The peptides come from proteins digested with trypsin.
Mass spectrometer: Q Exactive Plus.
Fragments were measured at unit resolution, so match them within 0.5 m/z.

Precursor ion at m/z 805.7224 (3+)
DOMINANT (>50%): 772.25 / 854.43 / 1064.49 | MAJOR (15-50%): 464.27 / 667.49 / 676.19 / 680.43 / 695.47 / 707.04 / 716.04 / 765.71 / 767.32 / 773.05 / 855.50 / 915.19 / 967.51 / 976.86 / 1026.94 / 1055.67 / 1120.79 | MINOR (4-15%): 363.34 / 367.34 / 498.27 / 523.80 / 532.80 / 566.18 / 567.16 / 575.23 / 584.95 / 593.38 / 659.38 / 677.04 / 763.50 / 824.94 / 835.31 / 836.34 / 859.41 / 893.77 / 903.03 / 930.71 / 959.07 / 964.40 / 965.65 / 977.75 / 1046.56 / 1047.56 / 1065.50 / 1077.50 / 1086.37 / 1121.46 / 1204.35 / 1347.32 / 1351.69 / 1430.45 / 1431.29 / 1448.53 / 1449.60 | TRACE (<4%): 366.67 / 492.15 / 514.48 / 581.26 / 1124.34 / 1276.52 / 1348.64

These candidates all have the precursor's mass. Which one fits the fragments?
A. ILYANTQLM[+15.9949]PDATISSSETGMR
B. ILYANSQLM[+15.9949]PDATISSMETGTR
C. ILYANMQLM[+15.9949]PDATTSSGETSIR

The peptide is ILYANTQLM[+15.9949]PDATISSSETGMR (A). b and y ions matched to peaks: 15 for A, 3 for B and 4 for C.

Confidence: 0.99
Peak assignments: 772.25 (b14-H2O²⁺); 854.43 (y8); 1064.49 (b9); 676.19 (y13²⁺ or b6); 767.32 (y7); 680.43 (y6); 667.49 (y13-H2O²⁺); 716.04 (b13-H2O²⁺); 1026.94 (b19²⁺); 1055.67 (b20²⁺); 464.27 (y4); 967.51 (y9); 855.50 (y8 iso1); 976.86 (b18²⁺); 593.38 (y5); 1047.56 (b9-NH3); 1046.56 (b9-H2O or b20-H2O²⁺); 903.03 (b17-H2O²⁺); 836.34 (y8-H2O); 363.34 (y3); 1351.69 (y13); 659.38 (b6-NH3); 1065.50 (b9 iso1); 824.94 (b15²⁺); 1276.52 (b11)